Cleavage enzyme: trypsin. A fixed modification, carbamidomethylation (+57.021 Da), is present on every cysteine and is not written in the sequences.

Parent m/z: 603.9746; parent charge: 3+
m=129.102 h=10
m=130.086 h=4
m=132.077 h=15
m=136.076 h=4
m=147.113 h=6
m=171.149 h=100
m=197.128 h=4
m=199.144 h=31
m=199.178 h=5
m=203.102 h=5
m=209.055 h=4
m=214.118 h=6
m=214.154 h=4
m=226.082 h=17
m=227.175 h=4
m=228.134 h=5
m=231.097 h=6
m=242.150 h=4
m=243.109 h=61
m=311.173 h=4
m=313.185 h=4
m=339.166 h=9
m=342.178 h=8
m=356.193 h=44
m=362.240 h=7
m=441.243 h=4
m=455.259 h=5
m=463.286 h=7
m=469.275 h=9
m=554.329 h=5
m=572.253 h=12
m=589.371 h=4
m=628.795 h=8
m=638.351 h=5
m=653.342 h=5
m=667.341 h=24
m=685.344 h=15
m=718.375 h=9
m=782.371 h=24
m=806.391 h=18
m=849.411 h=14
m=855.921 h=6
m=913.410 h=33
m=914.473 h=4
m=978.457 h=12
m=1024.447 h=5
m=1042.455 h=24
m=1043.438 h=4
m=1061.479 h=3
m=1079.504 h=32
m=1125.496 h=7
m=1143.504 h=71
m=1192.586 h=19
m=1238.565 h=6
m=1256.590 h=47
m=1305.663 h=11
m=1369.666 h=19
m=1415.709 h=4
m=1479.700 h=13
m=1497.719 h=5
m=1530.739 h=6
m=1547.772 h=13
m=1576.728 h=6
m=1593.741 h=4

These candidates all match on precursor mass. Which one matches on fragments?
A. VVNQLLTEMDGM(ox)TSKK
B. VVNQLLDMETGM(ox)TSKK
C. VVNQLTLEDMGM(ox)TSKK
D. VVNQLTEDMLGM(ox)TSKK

A
b and y ions matched in the spectrum: 20 for A, 17 for B, 17 for C and 15 for D.

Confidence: 99%
Assignments:
mz,ion
171.149,a2
1143.504,y10
243.109,internal NQ
1256.590,y11
356.193,internal NQL
913.410,y8
1079.504,y10-CH4SO
199.144,b2
1042.455,y9
667.341,y6
782.371,y7
1192.586,y11-CH4SO
1369.666,y12
806.391,y14 2+
685.344,y12 2+
849.411,y8-CH4SO
1547.772,y14-CH4SO
1479.700,y13-H2O
572.253,y10 2+
978.457,y9-CH4SO
1305.663,y12-CH4SO
129.102,y1-H2O
718.375,y7-CH4SO
469.275,internal NQLL
628.795,y11 2+
342.178,internal VNQ
463.286,y4
1125.496,y10-H2O
362.240,y3
1238.565,y11-H2O
147.113,y1
231.097,internal TE
214.118,internal VN
855.921,y15 2+
199.178,internal LL-CO
1024.447,y9-H2O
653.342,y12-CH4SO 2+
455.259,internal VNQL
1497.719,y13
554.329,b5
203.102,internal TE-CO
1593.741,y14-H2O
313.185,b3
441.243,b4
227.175,internal LL
130.086,y1-NH3
214.154,internal QL-CO
242.150,internal QL